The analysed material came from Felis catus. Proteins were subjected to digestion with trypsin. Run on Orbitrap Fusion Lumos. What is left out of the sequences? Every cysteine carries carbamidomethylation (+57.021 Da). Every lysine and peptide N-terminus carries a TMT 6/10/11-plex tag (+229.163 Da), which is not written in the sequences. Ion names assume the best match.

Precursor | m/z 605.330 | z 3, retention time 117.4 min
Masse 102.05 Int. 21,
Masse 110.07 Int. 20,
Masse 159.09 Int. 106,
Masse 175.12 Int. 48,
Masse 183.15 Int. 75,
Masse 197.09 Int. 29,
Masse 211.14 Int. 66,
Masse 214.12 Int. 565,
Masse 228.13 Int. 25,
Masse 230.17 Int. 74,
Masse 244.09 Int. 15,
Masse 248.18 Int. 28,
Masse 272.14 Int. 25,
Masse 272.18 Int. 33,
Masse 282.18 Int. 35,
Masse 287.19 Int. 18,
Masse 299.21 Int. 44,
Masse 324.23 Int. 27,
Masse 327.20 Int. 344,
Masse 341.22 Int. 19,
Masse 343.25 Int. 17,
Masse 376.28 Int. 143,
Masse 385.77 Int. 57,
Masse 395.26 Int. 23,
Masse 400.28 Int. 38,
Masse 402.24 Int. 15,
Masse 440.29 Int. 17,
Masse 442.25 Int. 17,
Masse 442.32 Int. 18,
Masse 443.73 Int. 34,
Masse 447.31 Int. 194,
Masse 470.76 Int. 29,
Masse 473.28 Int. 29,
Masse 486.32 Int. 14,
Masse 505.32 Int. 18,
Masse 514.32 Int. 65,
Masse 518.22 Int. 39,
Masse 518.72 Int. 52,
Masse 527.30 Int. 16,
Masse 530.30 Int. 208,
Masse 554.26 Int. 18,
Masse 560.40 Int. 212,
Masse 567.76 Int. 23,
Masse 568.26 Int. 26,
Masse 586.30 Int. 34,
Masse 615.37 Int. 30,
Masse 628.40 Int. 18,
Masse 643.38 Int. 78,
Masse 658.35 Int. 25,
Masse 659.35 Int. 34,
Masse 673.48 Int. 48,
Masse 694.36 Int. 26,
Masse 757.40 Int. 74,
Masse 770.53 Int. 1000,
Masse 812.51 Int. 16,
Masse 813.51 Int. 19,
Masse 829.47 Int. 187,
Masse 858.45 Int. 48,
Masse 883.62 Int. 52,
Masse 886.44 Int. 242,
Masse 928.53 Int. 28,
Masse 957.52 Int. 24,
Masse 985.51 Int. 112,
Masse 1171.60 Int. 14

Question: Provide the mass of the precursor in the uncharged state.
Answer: Subtract 1.00728 from the m/z and multiply the result by 3: 1812.968 Da.

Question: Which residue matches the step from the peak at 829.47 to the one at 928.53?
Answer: Gap: 99.06 | Match: valine (V) | Residue mass: 99.07

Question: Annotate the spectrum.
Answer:
175.12	y1
402.24	y3
473.28	y4
530.30	y5
643.38	y6
829.47	y7
928.53	y8
287.19	b1
400.28	b2
514.32	b3
757.40	b5
886.44	b6
985.51	b7
1171.60	b8
272.14	y2-NH3
486.32	a3
858.45	a6
957.52	a7
102.05	Imm-E
159.09	Imm-W
230.17	intact tag

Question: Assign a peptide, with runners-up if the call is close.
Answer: GLNENEVWIGAINR
Confidence: almost certain, 99%
Lower-ranked matches: none

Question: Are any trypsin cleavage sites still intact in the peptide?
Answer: There are none.

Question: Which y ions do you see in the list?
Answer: y1, y3, y4, y5, y6, y7 and y8.

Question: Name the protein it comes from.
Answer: C-type lectin domain-containing protein (PRG3, A0ABI7Y8M1), residues 154 to 167.